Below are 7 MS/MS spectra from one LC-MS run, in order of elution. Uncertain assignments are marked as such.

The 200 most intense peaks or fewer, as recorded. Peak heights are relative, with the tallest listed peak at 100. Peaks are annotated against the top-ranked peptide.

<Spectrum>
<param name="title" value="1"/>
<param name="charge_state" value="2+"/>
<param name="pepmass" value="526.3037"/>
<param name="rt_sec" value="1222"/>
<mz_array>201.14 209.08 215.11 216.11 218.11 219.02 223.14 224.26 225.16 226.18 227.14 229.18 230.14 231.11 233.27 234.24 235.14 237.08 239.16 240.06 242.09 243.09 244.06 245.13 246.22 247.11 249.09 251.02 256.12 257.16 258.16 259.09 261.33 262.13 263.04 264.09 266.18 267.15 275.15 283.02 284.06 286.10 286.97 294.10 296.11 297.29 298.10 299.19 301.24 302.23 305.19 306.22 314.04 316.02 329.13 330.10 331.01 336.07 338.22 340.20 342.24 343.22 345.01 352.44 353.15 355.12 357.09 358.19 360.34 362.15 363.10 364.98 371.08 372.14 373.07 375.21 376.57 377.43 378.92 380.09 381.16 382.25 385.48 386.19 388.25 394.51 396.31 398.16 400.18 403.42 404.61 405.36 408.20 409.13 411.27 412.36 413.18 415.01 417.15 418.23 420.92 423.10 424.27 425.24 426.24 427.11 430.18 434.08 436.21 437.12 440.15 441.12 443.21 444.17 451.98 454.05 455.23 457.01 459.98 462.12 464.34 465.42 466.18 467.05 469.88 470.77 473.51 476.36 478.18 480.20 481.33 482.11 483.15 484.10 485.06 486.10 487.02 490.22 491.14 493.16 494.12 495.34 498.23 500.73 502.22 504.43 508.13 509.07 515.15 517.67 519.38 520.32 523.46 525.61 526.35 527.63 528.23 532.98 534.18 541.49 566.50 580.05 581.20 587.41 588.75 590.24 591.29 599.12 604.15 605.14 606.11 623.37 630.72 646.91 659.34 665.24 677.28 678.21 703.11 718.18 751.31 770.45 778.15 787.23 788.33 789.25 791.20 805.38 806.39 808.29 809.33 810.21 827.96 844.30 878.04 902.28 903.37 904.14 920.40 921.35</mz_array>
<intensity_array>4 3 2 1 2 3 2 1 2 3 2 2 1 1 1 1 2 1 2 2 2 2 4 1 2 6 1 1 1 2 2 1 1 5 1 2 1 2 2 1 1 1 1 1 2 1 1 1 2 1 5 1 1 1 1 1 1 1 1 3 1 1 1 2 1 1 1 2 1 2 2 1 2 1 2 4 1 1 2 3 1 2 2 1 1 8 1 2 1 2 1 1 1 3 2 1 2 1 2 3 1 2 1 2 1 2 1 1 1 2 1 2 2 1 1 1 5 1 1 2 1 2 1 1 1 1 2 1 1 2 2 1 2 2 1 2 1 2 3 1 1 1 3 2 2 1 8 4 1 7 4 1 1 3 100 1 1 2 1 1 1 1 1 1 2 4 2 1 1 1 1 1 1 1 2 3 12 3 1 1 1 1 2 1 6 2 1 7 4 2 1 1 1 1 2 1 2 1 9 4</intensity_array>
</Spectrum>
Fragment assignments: no ion series assigned
Candidate peptides: unidentified
Observed mass: 1050.593 Da

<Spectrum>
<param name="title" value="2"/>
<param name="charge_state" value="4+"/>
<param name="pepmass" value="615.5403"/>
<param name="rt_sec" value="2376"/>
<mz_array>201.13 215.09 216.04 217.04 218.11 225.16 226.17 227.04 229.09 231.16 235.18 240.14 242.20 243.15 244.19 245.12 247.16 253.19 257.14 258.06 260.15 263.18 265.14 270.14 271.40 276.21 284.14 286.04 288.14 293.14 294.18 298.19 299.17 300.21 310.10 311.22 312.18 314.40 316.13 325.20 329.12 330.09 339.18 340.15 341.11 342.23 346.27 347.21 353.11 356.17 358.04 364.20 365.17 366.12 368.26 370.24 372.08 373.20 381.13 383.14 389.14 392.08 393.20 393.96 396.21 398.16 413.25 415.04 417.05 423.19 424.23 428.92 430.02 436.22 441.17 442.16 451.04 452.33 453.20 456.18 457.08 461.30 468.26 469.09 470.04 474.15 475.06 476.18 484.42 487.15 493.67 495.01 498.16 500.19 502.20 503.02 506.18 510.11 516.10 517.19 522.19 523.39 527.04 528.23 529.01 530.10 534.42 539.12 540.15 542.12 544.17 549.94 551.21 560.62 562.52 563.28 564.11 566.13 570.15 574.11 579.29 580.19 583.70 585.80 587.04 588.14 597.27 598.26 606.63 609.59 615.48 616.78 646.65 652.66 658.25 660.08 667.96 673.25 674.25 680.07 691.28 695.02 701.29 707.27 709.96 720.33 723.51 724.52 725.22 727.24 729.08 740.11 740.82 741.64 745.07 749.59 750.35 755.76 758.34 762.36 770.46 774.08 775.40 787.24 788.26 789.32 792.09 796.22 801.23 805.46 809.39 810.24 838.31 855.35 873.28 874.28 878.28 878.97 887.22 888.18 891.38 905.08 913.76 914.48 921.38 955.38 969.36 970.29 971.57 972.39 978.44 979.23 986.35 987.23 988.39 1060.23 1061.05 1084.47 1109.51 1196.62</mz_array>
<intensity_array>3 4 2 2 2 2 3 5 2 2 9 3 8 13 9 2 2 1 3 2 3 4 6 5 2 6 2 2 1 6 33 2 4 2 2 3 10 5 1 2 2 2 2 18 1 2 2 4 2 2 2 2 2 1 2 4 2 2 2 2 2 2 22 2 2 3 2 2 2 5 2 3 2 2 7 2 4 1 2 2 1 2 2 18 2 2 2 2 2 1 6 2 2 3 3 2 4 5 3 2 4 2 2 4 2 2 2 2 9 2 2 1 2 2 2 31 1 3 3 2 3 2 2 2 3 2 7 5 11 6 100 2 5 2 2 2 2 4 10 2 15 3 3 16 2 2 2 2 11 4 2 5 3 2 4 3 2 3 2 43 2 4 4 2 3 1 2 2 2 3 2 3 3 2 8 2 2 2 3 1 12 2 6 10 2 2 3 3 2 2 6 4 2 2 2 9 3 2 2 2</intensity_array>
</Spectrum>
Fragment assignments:
260.15	y2
347.21	y3
510.11	y4
1196.62	y10
978.44	y16++
1060.23	y17++
707.27	y17+++
242.20	b3
243.15	y2-NH3
Candidate peptides:
1) AAVVYEAC(cam)DHFSHYEAVYSLK (high)
PTMs: carbamidomethylation on C8; Monoisotopic mass: 2458.1263 Da; Cleavages seen: 7 of 20; Source protein: Carbamoyl phosphate synthase arginine-specific small chain (carA, P36838); Observed mass: 2458.132 Da

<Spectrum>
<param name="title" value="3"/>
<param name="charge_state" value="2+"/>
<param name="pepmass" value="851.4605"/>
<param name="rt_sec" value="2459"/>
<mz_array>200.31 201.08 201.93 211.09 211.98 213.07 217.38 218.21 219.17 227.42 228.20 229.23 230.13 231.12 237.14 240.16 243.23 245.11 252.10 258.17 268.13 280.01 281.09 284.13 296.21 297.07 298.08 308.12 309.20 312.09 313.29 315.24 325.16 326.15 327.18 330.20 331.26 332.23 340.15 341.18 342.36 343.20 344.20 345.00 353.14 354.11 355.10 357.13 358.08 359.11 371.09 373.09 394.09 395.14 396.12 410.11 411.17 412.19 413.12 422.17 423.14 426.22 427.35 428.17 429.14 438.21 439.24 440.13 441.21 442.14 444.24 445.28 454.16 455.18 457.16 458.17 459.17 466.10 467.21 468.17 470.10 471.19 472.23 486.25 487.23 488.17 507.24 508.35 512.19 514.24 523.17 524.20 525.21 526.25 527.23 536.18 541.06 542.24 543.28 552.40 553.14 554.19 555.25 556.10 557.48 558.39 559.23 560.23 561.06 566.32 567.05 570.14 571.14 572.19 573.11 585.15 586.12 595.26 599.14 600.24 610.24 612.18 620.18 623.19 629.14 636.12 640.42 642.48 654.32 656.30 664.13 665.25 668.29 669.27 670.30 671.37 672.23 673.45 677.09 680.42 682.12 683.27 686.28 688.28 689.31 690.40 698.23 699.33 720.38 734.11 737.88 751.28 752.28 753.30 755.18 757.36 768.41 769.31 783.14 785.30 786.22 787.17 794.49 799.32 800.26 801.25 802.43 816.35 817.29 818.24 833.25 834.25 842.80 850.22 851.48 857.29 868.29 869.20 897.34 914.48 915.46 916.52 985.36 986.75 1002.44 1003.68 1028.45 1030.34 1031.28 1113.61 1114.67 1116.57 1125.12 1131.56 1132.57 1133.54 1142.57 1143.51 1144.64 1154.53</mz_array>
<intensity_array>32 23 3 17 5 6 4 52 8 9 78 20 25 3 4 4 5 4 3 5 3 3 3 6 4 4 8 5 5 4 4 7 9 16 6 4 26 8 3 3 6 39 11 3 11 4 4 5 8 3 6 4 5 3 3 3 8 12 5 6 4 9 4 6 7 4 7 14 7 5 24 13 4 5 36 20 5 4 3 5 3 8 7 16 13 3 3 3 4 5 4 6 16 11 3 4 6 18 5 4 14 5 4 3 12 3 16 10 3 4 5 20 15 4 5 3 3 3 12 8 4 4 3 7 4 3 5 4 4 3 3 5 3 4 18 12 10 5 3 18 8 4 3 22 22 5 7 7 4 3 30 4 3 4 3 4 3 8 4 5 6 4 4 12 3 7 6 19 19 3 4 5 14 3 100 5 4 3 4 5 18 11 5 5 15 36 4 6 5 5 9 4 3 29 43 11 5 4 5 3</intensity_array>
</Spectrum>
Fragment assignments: no ion series assigned
Candidate peptides: unknown
Observed mass: 1700.906 Da

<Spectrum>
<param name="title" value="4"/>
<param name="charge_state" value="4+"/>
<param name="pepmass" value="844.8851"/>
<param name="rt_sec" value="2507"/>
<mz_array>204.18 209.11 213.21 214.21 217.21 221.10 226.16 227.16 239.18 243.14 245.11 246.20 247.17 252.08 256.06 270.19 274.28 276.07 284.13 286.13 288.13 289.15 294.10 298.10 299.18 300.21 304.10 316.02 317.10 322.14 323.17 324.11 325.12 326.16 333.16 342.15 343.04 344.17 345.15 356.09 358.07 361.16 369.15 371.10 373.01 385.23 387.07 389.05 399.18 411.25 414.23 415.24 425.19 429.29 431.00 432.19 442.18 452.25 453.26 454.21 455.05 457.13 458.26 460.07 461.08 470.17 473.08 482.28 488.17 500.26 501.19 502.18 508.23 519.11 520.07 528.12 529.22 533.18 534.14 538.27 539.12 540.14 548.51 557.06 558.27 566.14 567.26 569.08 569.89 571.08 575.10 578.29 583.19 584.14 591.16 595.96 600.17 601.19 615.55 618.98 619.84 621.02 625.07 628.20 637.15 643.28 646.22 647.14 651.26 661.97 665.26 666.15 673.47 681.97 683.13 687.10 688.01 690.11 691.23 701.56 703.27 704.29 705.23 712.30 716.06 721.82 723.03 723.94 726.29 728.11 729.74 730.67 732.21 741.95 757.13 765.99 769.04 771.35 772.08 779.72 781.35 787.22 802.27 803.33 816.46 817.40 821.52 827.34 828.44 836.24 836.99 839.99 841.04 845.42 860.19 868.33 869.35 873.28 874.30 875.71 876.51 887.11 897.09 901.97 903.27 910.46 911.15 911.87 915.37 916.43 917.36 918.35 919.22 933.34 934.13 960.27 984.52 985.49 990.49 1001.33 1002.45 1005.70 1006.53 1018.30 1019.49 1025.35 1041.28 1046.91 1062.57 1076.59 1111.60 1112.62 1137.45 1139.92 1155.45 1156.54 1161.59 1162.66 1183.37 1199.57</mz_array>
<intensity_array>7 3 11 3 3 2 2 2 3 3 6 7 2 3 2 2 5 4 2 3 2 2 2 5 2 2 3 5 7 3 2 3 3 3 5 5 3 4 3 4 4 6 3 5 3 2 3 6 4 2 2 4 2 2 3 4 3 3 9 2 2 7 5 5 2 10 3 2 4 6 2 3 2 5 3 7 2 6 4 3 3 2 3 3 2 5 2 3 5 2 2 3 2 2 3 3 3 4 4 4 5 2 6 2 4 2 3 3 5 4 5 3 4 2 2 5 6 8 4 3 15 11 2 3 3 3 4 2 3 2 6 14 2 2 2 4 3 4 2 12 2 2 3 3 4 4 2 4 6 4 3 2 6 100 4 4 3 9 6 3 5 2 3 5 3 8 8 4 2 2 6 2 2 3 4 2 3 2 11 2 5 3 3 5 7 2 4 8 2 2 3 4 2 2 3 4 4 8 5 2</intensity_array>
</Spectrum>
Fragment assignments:
333.16	y2
519.11	y3
917.36	y7
1018.30	y8
1155.45	y9
910.46	y15++
221.10	b2
322.14	b3
482.28	b4
915.37	b8
779.72	b14++
876.51	b16++
1111.60	b20++
918.35	y7 isotope
Candidate peptides:
1) GYTC(cam)HAPQYEGHGVPPEELVHTGPEDWWK (high)
PTMs: carbamidomethylation on C4; Monoisotopic mass: 3375.5044 Da; Cleavages seen: 11 of 28; Source protein: Carboxylesterase (est, O32232); Observed mass: 3375.511 Da

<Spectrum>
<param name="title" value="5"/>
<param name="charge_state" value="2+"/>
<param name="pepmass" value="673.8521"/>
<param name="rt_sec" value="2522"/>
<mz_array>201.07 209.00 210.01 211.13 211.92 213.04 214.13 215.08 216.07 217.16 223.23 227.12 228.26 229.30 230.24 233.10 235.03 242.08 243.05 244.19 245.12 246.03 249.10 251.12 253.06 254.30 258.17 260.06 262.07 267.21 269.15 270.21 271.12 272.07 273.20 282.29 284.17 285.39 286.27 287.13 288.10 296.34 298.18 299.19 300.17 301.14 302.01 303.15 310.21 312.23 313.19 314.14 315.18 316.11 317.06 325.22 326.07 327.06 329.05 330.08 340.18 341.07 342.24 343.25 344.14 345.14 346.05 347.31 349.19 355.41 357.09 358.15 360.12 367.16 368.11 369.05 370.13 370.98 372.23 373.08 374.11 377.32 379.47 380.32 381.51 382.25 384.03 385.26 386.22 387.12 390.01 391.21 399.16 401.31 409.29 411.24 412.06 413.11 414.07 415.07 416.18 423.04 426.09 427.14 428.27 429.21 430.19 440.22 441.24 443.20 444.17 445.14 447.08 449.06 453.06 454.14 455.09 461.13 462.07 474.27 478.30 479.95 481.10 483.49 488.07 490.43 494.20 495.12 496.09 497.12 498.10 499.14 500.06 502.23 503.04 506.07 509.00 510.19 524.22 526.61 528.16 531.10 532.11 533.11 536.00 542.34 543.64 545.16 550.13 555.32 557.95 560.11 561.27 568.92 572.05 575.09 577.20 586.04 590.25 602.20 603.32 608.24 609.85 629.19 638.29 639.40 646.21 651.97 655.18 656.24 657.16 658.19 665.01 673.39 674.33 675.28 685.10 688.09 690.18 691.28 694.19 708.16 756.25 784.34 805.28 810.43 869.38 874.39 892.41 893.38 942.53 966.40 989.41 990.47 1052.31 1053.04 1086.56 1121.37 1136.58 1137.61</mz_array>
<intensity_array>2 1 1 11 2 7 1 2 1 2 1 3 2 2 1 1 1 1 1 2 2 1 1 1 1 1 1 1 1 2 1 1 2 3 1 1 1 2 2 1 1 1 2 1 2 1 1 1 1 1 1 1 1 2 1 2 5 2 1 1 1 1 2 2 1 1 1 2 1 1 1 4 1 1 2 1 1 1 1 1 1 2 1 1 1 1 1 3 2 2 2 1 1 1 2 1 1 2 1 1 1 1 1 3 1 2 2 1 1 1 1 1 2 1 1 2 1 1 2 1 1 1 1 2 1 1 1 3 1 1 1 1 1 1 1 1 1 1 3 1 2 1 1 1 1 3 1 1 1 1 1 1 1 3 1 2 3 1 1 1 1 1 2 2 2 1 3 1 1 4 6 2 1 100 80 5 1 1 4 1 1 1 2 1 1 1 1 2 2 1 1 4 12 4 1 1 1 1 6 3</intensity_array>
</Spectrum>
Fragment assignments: no ion series assigned
Candidate peptides: unknown
Observed mass: 1345.690 Da

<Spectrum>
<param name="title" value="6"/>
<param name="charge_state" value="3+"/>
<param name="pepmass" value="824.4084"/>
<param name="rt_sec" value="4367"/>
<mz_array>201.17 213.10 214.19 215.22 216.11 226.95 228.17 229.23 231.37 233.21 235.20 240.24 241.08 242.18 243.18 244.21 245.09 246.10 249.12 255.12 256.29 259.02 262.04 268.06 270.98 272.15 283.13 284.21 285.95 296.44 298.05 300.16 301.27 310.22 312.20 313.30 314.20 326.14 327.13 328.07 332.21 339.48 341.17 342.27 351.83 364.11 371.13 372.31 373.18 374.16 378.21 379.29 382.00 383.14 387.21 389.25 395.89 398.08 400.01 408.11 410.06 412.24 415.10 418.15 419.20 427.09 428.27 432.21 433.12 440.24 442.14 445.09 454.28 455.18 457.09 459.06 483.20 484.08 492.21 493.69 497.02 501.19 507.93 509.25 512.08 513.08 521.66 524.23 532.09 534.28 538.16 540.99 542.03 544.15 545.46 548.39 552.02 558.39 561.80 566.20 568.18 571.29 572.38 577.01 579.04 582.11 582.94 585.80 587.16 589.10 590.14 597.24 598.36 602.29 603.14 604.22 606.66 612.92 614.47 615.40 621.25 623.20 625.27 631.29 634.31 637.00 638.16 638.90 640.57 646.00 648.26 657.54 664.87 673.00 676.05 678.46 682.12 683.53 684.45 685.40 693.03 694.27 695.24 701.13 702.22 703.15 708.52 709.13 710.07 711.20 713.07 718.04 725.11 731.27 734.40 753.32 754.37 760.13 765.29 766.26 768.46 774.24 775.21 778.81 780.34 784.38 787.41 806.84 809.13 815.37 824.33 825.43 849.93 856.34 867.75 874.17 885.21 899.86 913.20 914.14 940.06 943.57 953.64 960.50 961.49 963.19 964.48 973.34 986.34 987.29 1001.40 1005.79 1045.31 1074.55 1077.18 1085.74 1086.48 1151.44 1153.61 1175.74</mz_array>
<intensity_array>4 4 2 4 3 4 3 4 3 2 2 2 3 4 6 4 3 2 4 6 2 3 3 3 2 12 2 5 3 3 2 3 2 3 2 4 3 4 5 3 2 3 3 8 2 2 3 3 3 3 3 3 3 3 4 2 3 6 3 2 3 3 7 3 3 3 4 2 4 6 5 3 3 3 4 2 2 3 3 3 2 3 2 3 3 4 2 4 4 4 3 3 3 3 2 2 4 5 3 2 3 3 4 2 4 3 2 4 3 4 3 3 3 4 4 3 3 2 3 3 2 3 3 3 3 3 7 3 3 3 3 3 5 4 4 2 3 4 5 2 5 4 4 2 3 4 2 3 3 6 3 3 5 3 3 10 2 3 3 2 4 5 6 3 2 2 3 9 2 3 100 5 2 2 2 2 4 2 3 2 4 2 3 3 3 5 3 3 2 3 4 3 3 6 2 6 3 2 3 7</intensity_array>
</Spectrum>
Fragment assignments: no ion series assigned
Candidate peptides: unassigned
Observed mass: 2470.203 Da

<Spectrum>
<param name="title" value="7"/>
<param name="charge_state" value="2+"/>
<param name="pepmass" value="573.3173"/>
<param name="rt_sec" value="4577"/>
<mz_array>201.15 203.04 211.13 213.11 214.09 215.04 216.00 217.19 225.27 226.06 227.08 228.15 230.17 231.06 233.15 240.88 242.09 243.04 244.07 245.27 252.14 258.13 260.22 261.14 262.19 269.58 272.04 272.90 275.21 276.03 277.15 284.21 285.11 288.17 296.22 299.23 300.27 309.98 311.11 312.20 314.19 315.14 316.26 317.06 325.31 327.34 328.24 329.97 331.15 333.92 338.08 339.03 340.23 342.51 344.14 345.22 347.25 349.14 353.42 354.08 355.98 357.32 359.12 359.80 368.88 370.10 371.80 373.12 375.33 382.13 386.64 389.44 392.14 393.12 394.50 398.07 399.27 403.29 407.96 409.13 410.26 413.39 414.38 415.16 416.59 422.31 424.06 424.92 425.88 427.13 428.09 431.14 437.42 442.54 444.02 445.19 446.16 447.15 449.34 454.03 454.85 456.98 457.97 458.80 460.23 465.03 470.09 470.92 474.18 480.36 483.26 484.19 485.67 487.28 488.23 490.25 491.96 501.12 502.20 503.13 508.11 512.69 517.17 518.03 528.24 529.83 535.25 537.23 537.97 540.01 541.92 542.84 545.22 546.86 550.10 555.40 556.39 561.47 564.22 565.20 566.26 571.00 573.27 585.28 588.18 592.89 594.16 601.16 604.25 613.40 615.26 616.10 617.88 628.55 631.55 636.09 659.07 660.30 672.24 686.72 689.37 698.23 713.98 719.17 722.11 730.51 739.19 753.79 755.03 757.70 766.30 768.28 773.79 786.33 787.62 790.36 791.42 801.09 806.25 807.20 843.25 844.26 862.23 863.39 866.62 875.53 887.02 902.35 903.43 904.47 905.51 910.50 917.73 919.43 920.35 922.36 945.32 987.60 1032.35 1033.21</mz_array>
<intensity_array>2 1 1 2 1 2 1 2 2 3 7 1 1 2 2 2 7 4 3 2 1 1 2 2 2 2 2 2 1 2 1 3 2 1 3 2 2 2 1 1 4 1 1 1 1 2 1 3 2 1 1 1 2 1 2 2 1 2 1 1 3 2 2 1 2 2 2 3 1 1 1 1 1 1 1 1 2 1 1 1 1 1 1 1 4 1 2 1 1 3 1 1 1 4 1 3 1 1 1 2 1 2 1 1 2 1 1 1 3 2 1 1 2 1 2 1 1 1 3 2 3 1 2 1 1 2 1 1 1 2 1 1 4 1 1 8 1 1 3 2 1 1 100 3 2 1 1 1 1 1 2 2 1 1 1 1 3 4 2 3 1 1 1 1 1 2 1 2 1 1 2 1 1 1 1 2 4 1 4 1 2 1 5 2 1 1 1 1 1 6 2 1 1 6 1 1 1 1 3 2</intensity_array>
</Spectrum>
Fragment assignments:
345.22	y3
545.22	y5
329.97	y6++
488.23	b5
564.22	precursor-H2O++
Candidate peptides:
1) ADGMIITVTPK (very low)
2) IGLAMIEAAEK (very low)
More than one peptide fits the precursor and some of the fragments.
Observed mass: 1144.620 Da

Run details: The analysed material came from Bacillus subtilis subsp. subtilis NCIB 3610 = ATCC 6051 = DSM 10. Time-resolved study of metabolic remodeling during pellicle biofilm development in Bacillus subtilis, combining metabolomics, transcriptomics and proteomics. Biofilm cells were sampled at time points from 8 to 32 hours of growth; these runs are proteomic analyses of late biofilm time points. Recorded for this sample: strain: NCIB 3610; material: pellicle biofilm cells; time: 28 h. The peptides result from digestion with trypsin. The data were collected using HCD fragmentation. Fragments were measured at unit resolution, so match them within 0.5 m/z.